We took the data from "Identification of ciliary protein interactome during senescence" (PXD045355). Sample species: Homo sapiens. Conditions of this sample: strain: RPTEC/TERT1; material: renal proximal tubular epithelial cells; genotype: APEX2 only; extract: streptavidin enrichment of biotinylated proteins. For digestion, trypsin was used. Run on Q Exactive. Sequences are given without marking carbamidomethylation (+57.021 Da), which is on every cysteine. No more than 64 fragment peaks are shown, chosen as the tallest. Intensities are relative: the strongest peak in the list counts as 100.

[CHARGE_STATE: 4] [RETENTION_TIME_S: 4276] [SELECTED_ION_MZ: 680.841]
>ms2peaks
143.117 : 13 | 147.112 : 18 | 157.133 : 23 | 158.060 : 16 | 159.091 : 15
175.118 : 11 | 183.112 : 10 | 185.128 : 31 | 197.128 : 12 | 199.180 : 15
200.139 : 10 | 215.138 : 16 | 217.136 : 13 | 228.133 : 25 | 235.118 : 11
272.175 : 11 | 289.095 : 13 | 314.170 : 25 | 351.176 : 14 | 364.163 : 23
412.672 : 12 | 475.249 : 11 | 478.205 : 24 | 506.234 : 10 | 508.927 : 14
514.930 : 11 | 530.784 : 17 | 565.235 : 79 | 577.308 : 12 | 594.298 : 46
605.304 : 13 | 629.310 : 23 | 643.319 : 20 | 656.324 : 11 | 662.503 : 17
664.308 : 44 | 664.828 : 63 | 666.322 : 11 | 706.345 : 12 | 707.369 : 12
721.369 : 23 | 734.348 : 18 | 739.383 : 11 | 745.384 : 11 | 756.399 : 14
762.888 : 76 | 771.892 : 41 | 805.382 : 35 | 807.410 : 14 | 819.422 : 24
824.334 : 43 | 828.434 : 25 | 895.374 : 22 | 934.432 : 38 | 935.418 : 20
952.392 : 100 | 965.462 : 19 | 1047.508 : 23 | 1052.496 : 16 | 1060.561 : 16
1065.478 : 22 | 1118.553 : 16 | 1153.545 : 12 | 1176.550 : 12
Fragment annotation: 147.11 (y1) | 157.13 (internal-AL-CO) | 185.13 (internal-AL) | 197.13 (internal-LT-H2O) | 215.14 (internal-LT) | 235.12 (internal-PH) | 289.10 (internal-GAC) | 351.18 (b3) | 364.16 (y3) | 412.67 (y7++) | 478.21 (y4) | 514.93 (b14+++) | 565.24 (y5) | 594.30 (b5) | 629.31 (b11++) | 664.31 (y6) | 664.83 (b12++) | 721.37 (b13++) | 762.89 (b14-H2O++) | 771.89 (b14++) | 819.42 (b15-H2O++) | 824.33 (y7) | 828.43 (b15++) | 895.37 (y8) | 952.39 (y9) | 1065.48 (y10)
Likeliest peptide: VNHKDPHVAMQALTLLGACVSNCGK
Certainty: 0.99
Modifications: only the fixed ones; Elemental formula: C114H190N36O35S3; Explained intensity: 58%; Backbone bonds with an ion: 15 of 24; Protein: Signal transducing adapter molecule 1 (STAM, Q92783); Position in protein: 54-78; Protein's organism: Homo sapiens; Observed mass: 2719.335 Da